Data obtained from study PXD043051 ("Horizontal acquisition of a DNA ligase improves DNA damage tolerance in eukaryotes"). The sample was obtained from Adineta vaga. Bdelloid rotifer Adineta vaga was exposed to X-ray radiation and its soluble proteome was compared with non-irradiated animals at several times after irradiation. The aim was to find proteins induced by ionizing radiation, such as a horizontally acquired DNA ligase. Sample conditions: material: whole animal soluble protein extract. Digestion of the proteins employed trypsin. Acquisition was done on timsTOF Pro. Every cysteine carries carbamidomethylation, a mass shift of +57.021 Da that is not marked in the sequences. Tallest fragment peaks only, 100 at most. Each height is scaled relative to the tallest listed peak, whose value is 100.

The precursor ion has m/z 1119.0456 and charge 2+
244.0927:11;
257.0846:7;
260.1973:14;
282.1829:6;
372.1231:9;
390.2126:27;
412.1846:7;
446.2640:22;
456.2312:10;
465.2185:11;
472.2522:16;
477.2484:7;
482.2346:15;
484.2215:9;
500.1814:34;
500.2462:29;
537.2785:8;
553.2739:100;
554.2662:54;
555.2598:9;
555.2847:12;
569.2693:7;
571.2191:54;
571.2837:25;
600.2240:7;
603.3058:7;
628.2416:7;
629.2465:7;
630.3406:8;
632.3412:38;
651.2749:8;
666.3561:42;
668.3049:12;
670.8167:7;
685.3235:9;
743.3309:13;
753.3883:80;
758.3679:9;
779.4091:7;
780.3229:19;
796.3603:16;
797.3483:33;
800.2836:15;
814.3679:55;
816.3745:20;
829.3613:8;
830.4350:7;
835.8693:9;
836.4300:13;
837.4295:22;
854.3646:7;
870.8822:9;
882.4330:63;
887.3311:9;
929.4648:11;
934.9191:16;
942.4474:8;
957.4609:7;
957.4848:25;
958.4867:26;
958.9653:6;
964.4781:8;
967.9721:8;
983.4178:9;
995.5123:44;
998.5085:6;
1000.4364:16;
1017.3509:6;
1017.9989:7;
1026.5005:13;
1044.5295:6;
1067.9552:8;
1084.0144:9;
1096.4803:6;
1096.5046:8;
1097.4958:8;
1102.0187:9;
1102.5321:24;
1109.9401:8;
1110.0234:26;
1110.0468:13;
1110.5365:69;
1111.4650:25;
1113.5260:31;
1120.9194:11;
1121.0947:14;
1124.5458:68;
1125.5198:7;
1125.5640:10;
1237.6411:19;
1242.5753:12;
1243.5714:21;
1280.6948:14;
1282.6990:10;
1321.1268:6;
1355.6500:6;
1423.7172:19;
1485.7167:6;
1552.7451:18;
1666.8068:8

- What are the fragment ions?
  390.2126 is y3 +QSR; 553.2739 is y4 +Y; 666.3561 is y5 +L; 753.3883 is y6 +S; 882.4330 is y7 +E; 995.5123 is y8 +L; 1124.5458 is y9 +E; 1237.6411 is y10 +L; 1423.7172 is y11 +W; 1552.7451 is y12 +E; 1666.8068 is y13 +N; 500.2462 is b6; 571.2837 is b7 +A; 685.3235 is b8 +N; 814.3679 is b9 +E; 1000.4364 is b10 +W; 1113.5260 is b11 +L; 1242.5753 is b12 +E; 1355.6500 is b13 +L; 482.2346 is b6-18; 668.3049 is b8-17; 796.3603 is b9-18; 797.3483 is b9-17; 983.4178 is b10-17; 1096.5046 is b11-17; 472.2522 is a6; 1110.0468 is precursor-18^2+; 1110.5365 is precursor-17^2+; 244.0927 is int NE

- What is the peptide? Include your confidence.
  SNGGALANEWLELESLYQSR (confident)

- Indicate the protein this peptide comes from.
  26S proteasome non-ATPase regulatory subunit 13 (JYZ213_LOCUS15892, A0A814GPS1, Adineta steineri), residues 48 to 67; number of other genes with the same peptide: 8.

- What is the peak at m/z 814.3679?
  The m/z 814.3679 peak is b9, meaning the first 9 residues (SNGGALANE), charge 1+.